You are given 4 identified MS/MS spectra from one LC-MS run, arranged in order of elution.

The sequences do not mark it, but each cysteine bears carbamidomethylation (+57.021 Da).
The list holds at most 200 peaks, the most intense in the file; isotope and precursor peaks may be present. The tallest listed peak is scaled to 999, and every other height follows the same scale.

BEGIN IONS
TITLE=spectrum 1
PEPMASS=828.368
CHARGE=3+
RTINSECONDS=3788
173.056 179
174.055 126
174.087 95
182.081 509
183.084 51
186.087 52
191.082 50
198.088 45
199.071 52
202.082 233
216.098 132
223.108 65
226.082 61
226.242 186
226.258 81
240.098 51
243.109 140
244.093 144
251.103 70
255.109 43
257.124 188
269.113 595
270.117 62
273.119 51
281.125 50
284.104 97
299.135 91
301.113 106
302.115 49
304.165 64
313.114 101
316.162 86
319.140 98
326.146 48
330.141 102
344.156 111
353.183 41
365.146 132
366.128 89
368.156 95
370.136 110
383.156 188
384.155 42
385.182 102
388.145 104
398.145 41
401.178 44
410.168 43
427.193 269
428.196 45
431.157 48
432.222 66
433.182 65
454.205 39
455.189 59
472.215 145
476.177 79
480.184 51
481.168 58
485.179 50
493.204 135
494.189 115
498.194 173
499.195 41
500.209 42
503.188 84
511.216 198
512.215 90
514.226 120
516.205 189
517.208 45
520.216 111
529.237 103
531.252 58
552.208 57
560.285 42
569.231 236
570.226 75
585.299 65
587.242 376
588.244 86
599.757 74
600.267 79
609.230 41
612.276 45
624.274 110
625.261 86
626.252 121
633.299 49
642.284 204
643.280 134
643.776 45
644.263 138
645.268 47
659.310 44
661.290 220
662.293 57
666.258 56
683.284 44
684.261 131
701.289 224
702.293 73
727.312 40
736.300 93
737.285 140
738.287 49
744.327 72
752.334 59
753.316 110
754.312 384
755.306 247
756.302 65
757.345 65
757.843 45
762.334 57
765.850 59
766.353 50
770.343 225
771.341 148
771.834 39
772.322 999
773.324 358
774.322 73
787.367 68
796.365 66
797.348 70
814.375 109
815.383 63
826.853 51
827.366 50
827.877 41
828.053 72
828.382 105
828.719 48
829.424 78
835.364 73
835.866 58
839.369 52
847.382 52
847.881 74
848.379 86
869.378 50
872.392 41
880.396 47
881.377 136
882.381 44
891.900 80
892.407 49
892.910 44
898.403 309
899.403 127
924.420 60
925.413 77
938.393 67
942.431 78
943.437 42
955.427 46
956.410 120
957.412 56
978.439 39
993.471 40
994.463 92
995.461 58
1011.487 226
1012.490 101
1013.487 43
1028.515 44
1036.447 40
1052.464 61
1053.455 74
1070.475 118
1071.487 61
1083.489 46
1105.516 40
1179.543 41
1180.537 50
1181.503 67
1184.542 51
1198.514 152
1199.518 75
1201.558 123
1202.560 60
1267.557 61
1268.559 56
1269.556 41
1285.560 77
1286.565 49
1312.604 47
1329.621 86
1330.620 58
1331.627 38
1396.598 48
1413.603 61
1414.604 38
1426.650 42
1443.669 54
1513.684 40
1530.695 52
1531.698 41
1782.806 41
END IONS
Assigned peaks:
ion	m/z
y1	182.081
y2	269.113
y3	383.156
y4	511.216
y5	701.289
y6	814.375
y7	942.431
b2	173.056
b3	244.093
b4	301.113
b5	388.145
b6	516.205
b7	587.242
b8	644.263
b9	772.322
b10	869.378
b11	956.410
b13	1198.514
b15	1413.603
b18	1782.806
y2-18	251.103
y3-18	365.146
y3-17	366.128
y4-18	493.204
y4-17	494.189
y5-18	683.284
y5-17	684.261
y6-18	796.365
y6-17	797.348
y7-18	924.420
y7-17	925.413
y8-17	1053.455
y9-18	1180.537
b3-18	226.082
b5-18	370.136
b6-18	498.194
b7-18	569.231
b8-18	626.252
b9-18	754.312
b11-18	938.393
a3	216.098
a4	273.119
a9	744.327
int SN-28	174.087
int GQ	186.087
int SN	202.082
int NQ	243.109
int QQ	257.124
int PSN-18	281.125
int PSN	299.135
int LW[+3.9949]	304.165
int W[+3.9949]Q	319.140
int QSQ-18	326.146
int SNQ	330.141
int QSQ	344.156
int QQQ	385.182
int QPSN	427.193
int QLW[+3.9949]	432.222
int W[+3.9949]QN	433.182
int QSQQ	472.215
int PSNQS	514.226
int W[+3.9949]QNS	520.216
int QQLW[+3.9949]	560.285
int PSNQSQ	642.284
y1+i	183.084
y2+i	270.117
b4+i	302.115
y3+i	384.155
int QPSN+i	428.196
b6-18+i	499.195
y4+i	512.215
b6+i	517.208
b7+i	588.244
b8+i	645.268
y5+i	702.293
b9+i	773.324
b9+2i	774.322
y6+i	815.383
y7+i	943.437
b11+i	957.412
b13+i	1199.518
b15+i	1414.604
First choice: DGAGSQAGQPSNQSQQQLW[+3.9949]QNSY (probable, 90%)

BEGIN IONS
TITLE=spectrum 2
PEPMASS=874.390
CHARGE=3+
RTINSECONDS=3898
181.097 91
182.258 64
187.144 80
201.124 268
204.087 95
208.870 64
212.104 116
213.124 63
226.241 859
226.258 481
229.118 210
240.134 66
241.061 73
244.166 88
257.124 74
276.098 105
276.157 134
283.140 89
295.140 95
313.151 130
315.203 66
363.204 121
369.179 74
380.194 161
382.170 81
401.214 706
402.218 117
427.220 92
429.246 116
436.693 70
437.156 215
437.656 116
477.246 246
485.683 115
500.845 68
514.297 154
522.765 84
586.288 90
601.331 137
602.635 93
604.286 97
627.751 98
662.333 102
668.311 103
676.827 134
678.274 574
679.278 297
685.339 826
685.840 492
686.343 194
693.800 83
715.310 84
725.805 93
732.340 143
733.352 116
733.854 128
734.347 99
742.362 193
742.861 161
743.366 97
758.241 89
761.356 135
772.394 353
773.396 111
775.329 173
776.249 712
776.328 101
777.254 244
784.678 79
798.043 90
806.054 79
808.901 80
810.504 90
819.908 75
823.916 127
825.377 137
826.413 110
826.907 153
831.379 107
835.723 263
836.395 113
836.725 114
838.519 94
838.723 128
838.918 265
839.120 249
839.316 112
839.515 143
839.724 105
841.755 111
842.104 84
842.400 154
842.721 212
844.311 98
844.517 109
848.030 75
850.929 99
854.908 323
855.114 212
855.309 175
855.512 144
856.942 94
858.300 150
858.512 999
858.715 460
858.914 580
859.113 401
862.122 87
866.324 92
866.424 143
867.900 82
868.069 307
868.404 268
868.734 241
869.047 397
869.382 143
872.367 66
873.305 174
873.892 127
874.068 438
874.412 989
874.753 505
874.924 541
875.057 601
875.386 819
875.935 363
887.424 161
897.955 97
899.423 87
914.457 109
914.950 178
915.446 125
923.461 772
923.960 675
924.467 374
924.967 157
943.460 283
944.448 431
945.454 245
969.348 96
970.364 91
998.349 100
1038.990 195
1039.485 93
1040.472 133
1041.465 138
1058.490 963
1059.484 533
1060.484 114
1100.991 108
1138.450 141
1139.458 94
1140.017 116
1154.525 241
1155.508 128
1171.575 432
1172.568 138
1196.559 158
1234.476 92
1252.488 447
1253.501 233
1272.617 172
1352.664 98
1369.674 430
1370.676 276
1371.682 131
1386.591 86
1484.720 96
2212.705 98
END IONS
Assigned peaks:
ion	m/z
y3	401.214
y4	514.297
y5	601.331
y7	772.394
y8	887.424
y9	944.448
y10	1058.490
y11	1171.575
y11(2+)	586.288
y12	1272.617
y13	1369.674
y13(2+)	685.339
y14(2+)	742.362
y16(2+)	826.413
y18(2+)	923.461
b6	776.249
b7(2+)	437.156
b8	970.364
b8(2+)	485.683
b10	1138.450
b11	1252.488
b13(2+)	725.805
y10-17	1041.465
y13-17	1352.664
y13-17(2+)	676.827
y14-17(2+)	733.854
y17-17(2+)	866.424
y18-18(2+)	914.457
y18-17(2+)	914.950
b3-98	313.151
b6-98	678.274
b6-18	758.241
b7-98	775.329
b8-98(2+)	436.693
b10-98	1040.472
b11-98	1154.525
b11-18	1234.476
int SL	201.124
int NP	212.104
int PAN	283.140
int PPPA	363.204
int PPAN	380.194
int SLPE	427.220
int PPPAN	477.246
y3+i	402.218
b7(2+)+i	437.656
b6-98+i	679.278
y13(2+)+i	685.840
y13(2+)+2i	686.343
y14(2+)+i	742.861
y14(2+)+2i	743.366
y7+i	773.396
b7-98+i	776.328
b6+i	777.254
y18-17(2+)+i	915.446
y18(2+)+i	923.960
y18(2+)+2i	924.467
y18(2+)+3i	924.967
y9+i	945.454
y10+i	1059.484
y10+2i	1060.484
b10+i	1139.458
b11+i	1253.501
y13+i	1370.676
y13+2i	1371.682
First choice: S[+79.9663]DKSDYPPPANPTLNGN[+0.9840]GNSLPER (probable, 90%)

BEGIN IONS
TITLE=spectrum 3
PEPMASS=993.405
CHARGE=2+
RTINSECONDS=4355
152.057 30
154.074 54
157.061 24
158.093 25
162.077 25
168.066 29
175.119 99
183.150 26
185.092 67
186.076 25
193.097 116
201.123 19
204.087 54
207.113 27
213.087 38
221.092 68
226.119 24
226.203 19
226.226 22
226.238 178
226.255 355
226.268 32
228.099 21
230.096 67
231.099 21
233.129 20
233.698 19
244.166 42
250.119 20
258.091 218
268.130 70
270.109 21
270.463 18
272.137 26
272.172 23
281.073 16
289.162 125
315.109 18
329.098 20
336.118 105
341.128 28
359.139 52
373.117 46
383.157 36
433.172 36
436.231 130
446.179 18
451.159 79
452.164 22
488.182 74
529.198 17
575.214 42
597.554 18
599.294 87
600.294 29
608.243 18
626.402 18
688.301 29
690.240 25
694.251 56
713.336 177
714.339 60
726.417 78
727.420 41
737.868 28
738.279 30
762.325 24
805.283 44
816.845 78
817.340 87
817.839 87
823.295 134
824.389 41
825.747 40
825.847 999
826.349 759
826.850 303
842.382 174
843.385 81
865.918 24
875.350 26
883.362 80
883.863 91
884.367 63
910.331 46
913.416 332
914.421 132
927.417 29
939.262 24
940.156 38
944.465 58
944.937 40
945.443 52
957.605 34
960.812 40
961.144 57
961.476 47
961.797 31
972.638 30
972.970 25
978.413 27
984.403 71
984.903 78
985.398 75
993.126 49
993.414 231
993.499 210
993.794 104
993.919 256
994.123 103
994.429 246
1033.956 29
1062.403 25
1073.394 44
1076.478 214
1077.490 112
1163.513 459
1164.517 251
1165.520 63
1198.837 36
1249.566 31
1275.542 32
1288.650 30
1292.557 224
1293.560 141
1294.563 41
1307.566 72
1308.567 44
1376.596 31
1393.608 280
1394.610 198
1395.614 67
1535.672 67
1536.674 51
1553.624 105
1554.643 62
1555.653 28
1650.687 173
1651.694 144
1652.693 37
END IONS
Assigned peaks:
ion	m/z
y1	175.119
y2	289.162
y3	436.231
y4	599.294
y5	713.336
y6	842.382
y7	913.416
y8	1076.478
y9	1163.513
y10	1292.557
y11	1393.608
y12	1553.624
y13	1650.687
y13(2+)	825.847
y14(2+)	883.362
b2	221.092
b3	336.118
b4	433.172
b6	694.251
b7	823.295
b8	910.331
b9	1073.394
y1-17	158.093
y2-17	272.137
y10-17	1275.542
y11-18(2+)	688.301
y13-18(2+)	816.845
y13-17(2+)	817.340
b7-18	805.283
a2	193.097
parent-18(2+)	984.403
int DP-28	185.092
int DP	213.087
int PC-28	230.096
int TE	231.099
int PC	258.091
int PCT-18	341.128
int PCT	359.139
int DPC	373.117
int PCTE	488.182
int PCTES	575.214
int PCTESY	738.279
y4+i	600.294
y5+i	714.339
y13-17(2+)+i	817.839
y13(2+)+i	826.349
y13(2+)+2i	826.850
y6+i	843.385
y14(2+)+i	883.863
y14(2+)+2i	884.367
y7+i	914.421
parent-18(2+)+i	984.903
parent-18(2+)+2i	985.398
y8+i	1077.490
y9+i	1164.517
y9+2i	1165.520
y10+i	1293.560
y10+2i	1294.563
y11+i	1394.610
y11+2i	1395.614
y13+i	1651.694
y13+2i	1652.693
First choice: GYDPCTESYAENYFNR (secure, 99%)

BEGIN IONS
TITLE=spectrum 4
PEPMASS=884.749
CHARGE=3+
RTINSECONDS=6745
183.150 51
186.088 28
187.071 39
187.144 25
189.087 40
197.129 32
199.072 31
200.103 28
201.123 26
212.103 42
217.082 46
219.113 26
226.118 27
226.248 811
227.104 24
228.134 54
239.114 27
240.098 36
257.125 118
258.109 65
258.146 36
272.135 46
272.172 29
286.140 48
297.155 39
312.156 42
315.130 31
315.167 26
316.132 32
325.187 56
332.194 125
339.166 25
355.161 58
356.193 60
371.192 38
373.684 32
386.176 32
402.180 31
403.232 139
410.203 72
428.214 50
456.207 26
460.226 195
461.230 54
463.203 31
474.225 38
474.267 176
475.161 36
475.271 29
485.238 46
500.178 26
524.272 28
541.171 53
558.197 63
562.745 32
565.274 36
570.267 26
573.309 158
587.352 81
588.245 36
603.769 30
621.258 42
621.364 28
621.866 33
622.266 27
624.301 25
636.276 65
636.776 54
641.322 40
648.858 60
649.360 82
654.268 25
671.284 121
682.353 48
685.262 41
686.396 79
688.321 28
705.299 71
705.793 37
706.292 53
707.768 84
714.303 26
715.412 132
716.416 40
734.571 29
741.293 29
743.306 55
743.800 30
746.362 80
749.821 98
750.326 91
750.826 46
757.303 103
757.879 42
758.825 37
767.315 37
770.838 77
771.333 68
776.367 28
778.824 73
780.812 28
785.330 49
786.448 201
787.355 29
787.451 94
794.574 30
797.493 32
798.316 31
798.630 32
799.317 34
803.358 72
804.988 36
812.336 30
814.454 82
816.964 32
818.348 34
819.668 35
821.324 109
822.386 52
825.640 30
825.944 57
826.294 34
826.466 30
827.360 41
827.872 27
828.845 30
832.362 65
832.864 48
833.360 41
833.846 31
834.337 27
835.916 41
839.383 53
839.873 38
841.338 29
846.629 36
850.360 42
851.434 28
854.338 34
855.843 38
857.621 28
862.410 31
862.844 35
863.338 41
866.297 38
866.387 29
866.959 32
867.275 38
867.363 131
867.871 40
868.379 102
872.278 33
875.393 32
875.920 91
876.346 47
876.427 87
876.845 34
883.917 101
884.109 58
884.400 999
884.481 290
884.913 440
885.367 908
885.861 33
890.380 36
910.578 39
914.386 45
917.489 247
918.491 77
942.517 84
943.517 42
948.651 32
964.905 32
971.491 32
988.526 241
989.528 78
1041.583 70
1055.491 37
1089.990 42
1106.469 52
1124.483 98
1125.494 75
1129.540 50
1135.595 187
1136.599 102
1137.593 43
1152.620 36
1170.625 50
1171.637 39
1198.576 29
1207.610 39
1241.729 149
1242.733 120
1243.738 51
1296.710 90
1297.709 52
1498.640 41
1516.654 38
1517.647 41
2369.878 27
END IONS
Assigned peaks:
ion	m/z
y3	332.194
y4	403.232
y5	474.267
y6	587.352
y7	715.412
y8	786.448
y9	917.489
y10	988.526
y11	1135.595
b2	189.087
b5	474.225
b6	621.258
b11	1124.483
b15	1516.654
y2-17	258.146
y3-17	315.167
y10-17	971.491
b5-18	456.207
b8-18	803.358
b11-18	1106.469
b15-18	1498.640
int AAG	200.103
int AGQ	257.125
int GEV	286.140
int AMAQ	402.180
y5+i	475.271
b6+i	622.266
y7+i	716.416
y8+i	787.451
y9+i	918.491
y10+i	989.528
b11+i	1125.494
y11+i	1136.599
y11+2i	1137.593
b15+i	1517.647
First choice: STGEVM[+15.9949]SISSEFSSAFAMAQIAAGQK at M+1 (secure, 99%)

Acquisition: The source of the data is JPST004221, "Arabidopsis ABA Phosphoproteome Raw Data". The analysed material came from Arabidopsis thaliana. Experimental condition: strain: Col-0; genotype: wild type; material: shoot; treatment: abscisic acid (ABA); dose: 50 µM; time: 90 min; extract: phosphopeptide enrichment (HAMMOC). Protease: trypsin. Acquired on Q Exactive with HCD.